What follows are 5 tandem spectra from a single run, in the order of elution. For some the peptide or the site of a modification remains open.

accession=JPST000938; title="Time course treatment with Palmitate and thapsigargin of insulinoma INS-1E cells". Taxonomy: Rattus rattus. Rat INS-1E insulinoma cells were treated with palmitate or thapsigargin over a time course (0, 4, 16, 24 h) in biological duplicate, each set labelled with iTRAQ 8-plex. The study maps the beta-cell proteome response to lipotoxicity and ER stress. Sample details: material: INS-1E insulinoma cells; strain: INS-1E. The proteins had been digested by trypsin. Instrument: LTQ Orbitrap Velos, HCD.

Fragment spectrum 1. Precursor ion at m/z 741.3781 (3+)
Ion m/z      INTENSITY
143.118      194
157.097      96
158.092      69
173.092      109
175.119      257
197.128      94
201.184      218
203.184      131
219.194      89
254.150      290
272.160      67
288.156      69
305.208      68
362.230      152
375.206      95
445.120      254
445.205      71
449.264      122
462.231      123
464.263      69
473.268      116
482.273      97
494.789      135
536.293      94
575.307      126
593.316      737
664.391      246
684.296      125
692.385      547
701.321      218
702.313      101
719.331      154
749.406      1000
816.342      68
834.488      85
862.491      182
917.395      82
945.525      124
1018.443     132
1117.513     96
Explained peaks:
175.119  y1 +R
462.231  y4 +TGE
719.331  y6 +QE
816.342  y7 +D(-h2o)
917.395  y8 +T
1018.443  y9 +T
1117.513  y10 +V
362.230  b1 +(itraq8)-G
449.264  b2 +S
536.293  b3 +S
593.316  b4 +G
692.385  b5 +V
749.406  b6 +G
862.491  b7 +L
158.092  y1-NH3
445.205  y4-NH3
701.321  y6-H2O
702.313  y6-NH3
575.307  b4-H2O
945.525  b8-H2O
664.391  a5
834.488  a7
157.097  int. GV
173.092  int. TA
254.150  int. GLT-H2O
272.160  int. GLT
305.208  tag ion
Candidate: (itraq8)-GSSGVGLTAAVTTD(-h2o)QETGER
Reliability: possible
Other contenders: (itraq8)-GSSGVGLTAAVTT(-h2o)DQETGER, unlikely; (itraq8)-GSSGVGLTAAVTTDQE(-h2o)TGER, unlikely
Positional isomers that this scan does not fully resolve.
Source protein: DNA replication licensing factor MCM3 (Mcm3, D3ZFP4)

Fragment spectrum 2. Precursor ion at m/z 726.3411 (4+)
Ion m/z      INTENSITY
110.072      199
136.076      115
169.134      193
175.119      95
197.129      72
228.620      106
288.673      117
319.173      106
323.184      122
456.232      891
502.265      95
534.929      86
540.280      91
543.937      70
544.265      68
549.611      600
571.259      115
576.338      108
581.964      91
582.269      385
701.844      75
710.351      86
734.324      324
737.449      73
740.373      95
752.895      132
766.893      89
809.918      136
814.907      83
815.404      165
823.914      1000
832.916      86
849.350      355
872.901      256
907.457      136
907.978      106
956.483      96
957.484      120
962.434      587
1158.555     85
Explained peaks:
175.119  y1 +R
319.173  y3 +GS
456.232  y4 +H
228.620  y4^2+
571.259  y5 +D
734.324  y6 +Y
849.350  y7 +D
962.434  y8 +L
1158.555  y10 +PV
576.338  b2 +(itraq8)-RD
288.673  b2^2+
872.901  b12^2+
582.269  b12^3+
323.184  b3-H3PO4^2+
907.457  b5-H3PO4
710.351  b10-H3PO4^2+
766.893  b11-H3PO4^2+
823.914  b12-H3PO4^2+
701.844  parent-H3PO4^4+
169.134  int. PV-CO
197.129  int. PV
110.072  imm. H
136.076  imm. Y
Candidate: (itraq8)-RDS(ph)FDDRGPSLNPVLDYDHGSR
Reliability: confident
Other contenders: n/a
Precursor mass error: +0.1 ppm

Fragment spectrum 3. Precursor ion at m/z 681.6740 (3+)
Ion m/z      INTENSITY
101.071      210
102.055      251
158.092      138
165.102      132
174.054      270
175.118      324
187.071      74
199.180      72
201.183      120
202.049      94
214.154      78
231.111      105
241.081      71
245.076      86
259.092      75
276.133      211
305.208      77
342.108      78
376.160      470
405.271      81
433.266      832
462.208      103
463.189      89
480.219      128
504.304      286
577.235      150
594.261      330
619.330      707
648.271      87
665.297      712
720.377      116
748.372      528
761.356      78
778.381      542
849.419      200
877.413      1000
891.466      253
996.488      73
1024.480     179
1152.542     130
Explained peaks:
175.118  y1 +R
480.219  y3 +SW(diox)
594.261  y4 +N
665.297  y5 +A
778.381  y6 +L
891.466  y7 +I
433.266  b1 +(itraq8)-Q
504.304  b2 +A
619.330  b3 +D
748.372  b4 +E
877.413  b5 +E
1024.480  b6 +F
1152.542  b7 +Q
158.092  y1-NH3
376.160  y2-NH3
462.208  y3-H2O
463.189  y3-NH3
577.235  y4-NH3
648.271  y5-NH3
761.356  y6-NH3
405.271  a1
720.377  a4
849.419  a5
996.488  a6
187.071  int. AD
241.081  int. EE-H2O
245.076  int. DE
259.092  int. EE
276.133  int. FQ
101.071  imm. Q
102.055  imm. E
305.208  tag ion
Candidate: (itraq8)-QADEEFQILANSW(diox)R
Reliability: probable
Other contenders: n/a
Precursor mass error: -0.5 ppm

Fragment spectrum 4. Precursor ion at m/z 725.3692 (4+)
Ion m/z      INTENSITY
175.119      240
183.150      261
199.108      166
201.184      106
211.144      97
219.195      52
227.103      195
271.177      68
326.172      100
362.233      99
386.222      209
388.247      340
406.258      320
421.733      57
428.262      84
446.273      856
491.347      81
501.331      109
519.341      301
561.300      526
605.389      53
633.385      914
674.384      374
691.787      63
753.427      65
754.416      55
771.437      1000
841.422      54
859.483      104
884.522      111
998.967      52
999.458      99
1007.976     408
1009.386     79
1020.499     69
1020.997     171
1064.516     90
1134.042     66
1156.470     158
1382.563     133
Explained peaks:
175.119  y1 +R
446.273  y4 +GTL
561.300  y5 +D
674.384  y6 +L
771.437  y7 +P
386.222  y7^2+
884.522  y8 +L
1020.499  y16^2+
406.258  b1 +(itraq8)-T
519.341  b2 +L
633.385  b3 +N
859.483  b5 +PE
841.422  b11^2+
1007.976  b13^2+ +W(diox)D
1064.516  b14^2+ +L
271.177  y2-NH3
428.262  y4-H2O
753.427  y7-H2O
754.416  y7-NH3
501.331  b2-H2O
998.967  b13-H2O^2+
999.458  b13-NH3^2+
491.347  a2
605.389  a3
183.150  int. LP-CO
199.108  int. PE-CO
211.144  int. LP
227.103  int. PE
326.172  int. DLP
Candidate: (itraq8)-TLNPEFNERFEW(diox)DLPLDGTLR
Reliability: probable
Other contenders: n/a
Precursor mass error: -0.9 ppm
Source protein: Extended synaptotagmin-1 (Esyt1, Q9Z1X1)

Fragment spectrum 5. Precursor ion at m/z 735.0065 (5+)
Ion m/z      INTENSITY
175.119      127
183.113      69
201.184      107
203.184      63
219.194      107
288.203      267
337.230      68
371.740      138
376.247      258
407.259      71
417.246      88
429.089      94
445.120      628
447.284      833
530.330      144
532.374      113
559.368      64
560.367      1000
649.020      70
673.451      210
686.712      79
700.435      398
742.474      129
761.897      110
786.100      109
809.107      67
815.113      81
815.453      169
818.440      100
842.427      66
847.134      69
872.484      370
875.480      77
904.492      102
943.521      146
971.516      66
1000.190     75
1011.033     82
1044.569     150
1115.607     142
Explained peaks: -
Candidate: unidentified